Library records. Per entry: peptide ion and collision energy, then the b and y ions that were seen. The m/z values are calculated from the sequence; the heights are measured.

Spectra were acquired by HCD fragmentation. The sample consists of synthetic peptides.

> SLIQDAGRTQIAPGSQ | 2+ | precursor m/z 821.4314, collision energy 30
147.076	9	y1
201.123	6	b2
234.108	12	y2
291.130	4	y3
314.207	3	b3
388.183	100	y4
459.220	22	y5
535.783	3	b10^2
841.453	3	b8
942.500	2	b9
1014.533	4	y10
1070.559	6	b10
1085.570	3	y11
1183.643	14	b11
1200.597	6	y12
1254.680	62	b12
1328.655	4	y13
1408.754	2	b14
1495.786	1	b15

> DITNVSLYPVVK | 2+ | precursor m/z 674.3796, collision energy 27
147.113	5	y1
229.118	26	b2
246.181	5	y2
330.166	10	b3
442.302	39	y4
444.209	14	b4
543.277	19	b5
560.324	4	y10^2
605.366	21	y5
630.309	2	b6
718.450	16	y6
805.482	100	y7
904.550	22	y8
906.457	3	b8
1018.593	17	y9
1119.641	18	y10

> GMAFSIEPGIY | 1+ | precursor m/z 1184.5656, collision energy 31
182.081	6	y1
189.069	8	b2
260.106	27	b3
295.165	14	y2
352.187	5	y3
407.175	8	b4
449.239	100	y4
494.207	11	b5
578.282	4	y5
607.291	4	b6
736.333	6	b7
890.408	4	b9
1003.492	4	b10

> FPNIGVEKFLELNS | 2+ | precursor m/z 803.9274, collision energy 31
245.128	37	b2
359.171	100	b3
462.219	19	y4
472.255	53	b4
529.277	10	b5
573.321	13	b10^2
575.304	6	y5
628.345	25	b6
722.372	23	y6
730.393	62	y13^2
757.388	16	b7
850.467	20	y7
885.483	22	b8
979.509	30	y8
1032.551	18	b9
1078.578	11	y9
1135.599	81	y10
1145.635	37	b10
1248.683	21	y11
1274.678	6	b11
1362.726	35	y12

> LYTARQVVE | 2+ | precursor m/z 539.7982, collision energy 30
148.060	31	y1
247.129	27	y2
277.155	25	b2
346.197	3	y3
367.203	8	b6^2
378.202	4	b3
416.737	10	b7^2
466.272	2	b8^2
474.256	5	y4
605.341	3	b5
630.357	5	y5
701.394	16	y6
733.399	13	b6
802.442	100	y7
832.468	46	b7
931.536	19	b8
965.505	14	y8

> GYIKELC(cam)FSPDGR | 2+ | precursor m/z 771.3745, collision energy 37
175.119	28	y1
221.092	33	b2
232.140	100	y2
334.176	11	b3
347.167	6	y3
444.220	15	y4
531.252	21	y5
591.314	17	b5
604.790	10	y10^2
678.321	24	y6
838.351	45	y7
951.435	60	y8
1080.478	76	y9
1208.573	34	y10

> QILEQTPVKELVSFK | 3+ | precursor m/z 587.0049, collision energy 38
147.113	100	y1
242.150	20	b2
294.181	60	y2
381.213	73	y3
480.282	29	y4
523.816	43	y9^2
574.340	21	y10^2
593.366	31	y5
640.366	12	b11^2
702.890	17	y12^2
722.408	44	y6
759.432	20	y13^2
850.503	61	y7
949.572	21	y8
1046.625	84	y9
1147.672	19	y10

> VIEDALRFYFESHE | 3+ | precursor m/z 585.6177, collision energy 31
148.060	2	y1
213.160	21	b2
285.119	17	y2
342.202	1	b3
372.151	15	y3
501.194	4	y4
557.751	2	y8^2
614.293	2	y9^2
648.262	5	y5
649.812	14	y10^2
707.325	23	y11^2
771.847	100	y12^2
811.326	1	y6
828.389	23	y13^2
958.394	1	y7